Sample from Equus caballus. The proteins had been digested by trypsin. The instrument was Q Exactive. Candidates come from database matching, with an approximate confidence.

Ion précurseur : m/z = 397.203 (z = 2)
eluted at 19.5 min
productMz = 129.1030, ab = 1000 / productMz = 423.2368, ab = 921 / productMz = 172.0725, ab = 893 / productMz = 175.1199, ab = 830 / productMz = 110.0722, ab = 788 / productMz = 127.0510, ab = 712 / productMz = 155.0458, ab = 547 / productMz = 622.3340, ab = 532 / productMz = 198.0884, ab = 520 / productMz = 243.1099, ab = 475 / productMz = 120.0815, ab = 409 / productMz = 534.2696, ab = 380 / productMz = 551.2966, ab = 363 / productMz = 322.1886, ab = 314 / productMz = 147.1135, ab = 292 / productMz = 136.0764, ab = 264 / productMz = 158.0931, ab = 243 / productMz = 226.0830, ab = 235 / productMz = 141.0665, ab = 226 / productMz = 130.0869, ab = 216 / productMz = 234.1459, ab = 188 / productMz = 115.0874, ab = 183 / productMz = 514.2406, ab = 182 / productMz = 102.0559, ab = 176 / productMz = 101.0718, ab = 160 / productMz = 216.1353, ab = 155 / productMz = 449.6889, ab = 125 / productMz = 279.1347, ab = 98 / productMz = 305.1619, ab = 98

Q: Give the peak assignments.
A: 175.1199 [y1+ +R], 322.1886 [y2+ +F], 423.2368 [y3+ +T], 551.2966 [y4+ +Q], 622.3340 [y5+ +A], 172.0725 [b2+ +GN], 243.1099 [b3+ +A], 158.0931 [y1-NH3+], 305.1619 [y2-NH3+], 534.2696 [y4-NH3+], 155.0458 [b2-NH3+], 226.0830 [b3-NH3+], 101.0718 [imm. Q], 120.0815 [imm. F]

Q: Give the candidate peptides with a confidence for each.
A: GNAQTFR [0.99]

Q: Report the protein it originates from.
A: Ig-like domain-containing protein (A0A3Q2HYB9), residues 246 to 252; it is shared, with other genes numbering 7.

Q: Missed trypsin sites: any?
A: Missed cleavages: none.

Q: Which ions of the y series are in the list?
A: y1, y2, y3, y4 and y5.